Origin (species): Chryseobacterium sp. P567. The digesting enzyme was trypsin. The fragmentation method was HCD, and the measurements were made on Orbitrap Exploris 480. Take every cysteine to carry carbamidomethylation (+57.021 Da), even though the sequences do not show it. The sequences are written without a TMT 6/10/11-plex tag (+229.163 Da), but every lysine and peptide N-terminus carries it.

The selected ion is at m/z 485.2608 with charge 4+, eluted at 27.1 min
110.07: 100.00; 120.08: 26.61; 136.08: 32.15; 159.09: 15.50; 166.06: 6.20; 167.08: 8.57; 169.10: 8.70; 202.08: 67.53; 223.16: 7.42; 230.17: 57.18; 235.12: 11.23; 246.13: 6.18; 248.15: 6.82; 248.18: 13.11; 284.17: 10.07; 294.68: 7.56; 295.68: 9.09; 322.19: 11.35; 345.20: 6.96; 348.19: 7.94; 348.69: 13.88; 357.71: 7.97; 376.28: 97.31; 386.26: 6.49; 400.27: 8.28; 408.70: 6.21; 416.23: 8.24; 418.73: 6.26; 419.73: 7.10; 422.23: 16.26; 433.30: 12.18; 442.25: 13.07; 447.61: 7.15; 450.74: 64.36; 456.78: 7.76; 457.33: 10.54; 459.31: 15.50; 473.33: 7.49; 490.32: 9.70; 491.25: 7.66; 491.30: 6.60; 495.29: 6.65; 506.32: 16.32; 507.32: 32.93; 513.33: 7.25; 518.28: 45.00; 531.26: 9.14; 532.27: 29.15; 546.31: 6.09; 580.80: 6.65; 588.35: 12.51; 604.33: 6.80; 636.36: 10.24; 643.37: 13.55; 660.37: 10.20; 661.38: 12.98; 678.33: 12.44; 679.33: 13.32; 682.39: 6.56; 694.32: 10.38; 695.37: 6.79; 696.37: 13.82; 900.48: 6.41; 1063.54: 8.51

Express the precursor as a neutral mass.
1937.014 Da, the result of (m/z minus 1.00728) times 4.

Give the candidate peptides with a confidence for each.
YIHAEGYPAAEMK - 99%

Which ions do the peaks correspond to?
y1 +K 376.28
y2 +M 507.32
y3 +E 636.36
b2 +YI 506.32
b3 +H 643.37
b3^2 322.19
b4^2 +A 357.71
b5^2 +E 422.23
b6 +G 900.48
b6^2 450.74
b7 +Y 1063.54
b7^2 532.27
b8^2 +P 580.80
y4-H2O^2 345.20
int. PA 169.10
imm. H 110.07
imm. Y 136.08
whole tag 230.17

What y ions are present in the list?
y1, y2 and y3.

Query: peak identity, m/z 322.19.
It is b3^2 at m/z 322.19: the first 3 residues (YIH), charge 2+.

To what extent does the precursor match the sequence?
m/z calculated: 485.2603. Resulting error: +0.9 ppm.

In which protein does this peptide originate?
Glutamine--fructose-6-phosphate aminotransferase [isomerizing] (glmS, A0A4U8VPR1, Chryseobacterium indologenes), residues 500 to 512; it is shared, with other genes numbering 1.